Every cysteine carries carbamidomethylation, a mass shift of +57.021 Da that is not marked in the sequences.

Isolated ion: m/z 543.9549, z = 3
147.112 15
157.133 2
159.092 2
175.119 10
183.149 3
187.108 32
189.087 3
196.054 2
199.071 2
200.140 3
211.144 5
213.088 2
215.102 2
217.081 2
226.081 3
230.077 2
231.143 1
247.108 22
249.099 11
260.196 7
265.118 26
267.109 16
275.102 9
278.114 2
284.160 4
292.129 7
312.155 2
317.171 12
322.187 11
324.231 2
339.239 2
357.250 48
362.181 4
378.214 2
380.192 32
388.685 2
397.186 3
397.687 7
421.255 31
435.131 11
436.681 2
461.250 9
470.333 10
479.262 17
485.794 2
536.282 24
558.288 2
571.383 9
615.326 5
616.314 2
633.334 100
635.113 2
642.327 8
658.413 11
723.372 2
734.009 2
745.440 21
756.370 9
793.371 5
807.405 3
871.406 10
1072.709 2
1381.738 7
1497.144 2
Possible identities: {"EHIVYNESSTLPLK": "99%"}
PTMs: none
Chemical formula: C73H116N18O24
Calculated mass: 1628.8410 Da
Precursor error: +1.2 ppm
Share of listed intensity explained: 37%
Bond coverage: 12 of 13
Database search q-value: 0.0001
Protein match: THO complex subunit 2 (thoc-2, Q18033)
Protein positions: 732-745
Measured neutral mass: 1628.843 Da
Residues the ladder does not order: E1-H2
Fragment annotation: y1 147.112, y2 260.196, y3 357.250, y4 470.333, y5 571.383, y6 658.413, y7 745.440, b2 267.109, b3 380.192, b4 479.262, b5 642.327, b6 756.370, y3-H2O 339.239, b2-H2O 249.099, b3-H2O 362.181, b4-H2O 461.250, internal LPL 324.231

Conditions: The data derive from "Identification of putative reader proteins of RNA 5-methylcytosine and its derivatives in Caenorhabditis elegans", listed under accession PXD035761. Organism: Caenorhabditis elegans. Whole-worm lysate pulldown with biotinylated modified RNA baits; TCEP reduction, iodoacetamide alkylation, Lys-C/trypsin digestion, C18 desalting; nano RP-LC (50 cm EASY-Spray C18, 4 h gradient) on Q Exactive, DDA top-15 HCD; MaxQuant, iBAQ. The sample: material: whole worm lysate, RNA bait pulldown; time: gravid adult; medium: NGM plates with E. coli HB101. The protease here was trypsin. The experiment used Q Exactive as its mass spectrometer. Fragments with a clear isotope pattern were recalculated as singly charged ions.